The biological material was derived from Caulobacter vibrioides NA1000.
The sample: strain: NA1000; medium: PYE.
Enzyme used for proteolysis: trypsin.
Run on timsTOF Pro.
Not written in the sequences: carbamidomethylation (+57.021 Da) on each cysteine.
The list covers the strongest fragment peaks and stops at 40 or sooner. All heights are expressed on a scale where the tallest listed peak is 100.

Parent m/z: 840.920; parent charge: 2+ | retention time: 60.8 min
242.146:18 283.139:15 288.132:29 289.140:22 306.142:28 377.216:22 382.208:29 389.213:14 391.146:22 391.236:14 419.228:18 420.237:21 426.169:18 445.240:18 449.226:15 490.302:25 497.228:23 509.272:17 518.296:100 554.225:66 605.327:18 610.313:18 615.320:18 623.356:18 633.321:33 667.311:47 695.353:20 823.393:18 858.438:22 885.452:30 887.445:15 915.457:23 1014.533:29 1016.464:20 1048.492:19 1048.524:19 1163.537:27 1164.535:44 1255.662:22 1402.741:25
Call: GTFLVDPQGVIQFME
Match confidence: 99%
Alternative assignments: none in contention
Modifications: none
Chemical formula: C77H117N17O23S
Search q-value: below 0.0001
Protein match: Alkyl hydroperoxide reductase C (CCNA_03012, A0A0H3CDP2)
Protein's organism: Caulobacter vibrioides
Matched peaks:
ion	m/z
internal PQG	283.139
b3-H2O	288.132
b3	306.142
internal PQGV	382.208
a4	391.236
b4	419.228
y3	426.169
a5	490.302
b5	518.296
y4	554.225
a6	605.327
b6-H2O	615.320
b6	633.321
y5	667.311
y7	823.393
b8	858.438
b9	915.457
b10	1014.533
y9	1048.524
y10	1163.537
b12	1255.662
b13	1402.741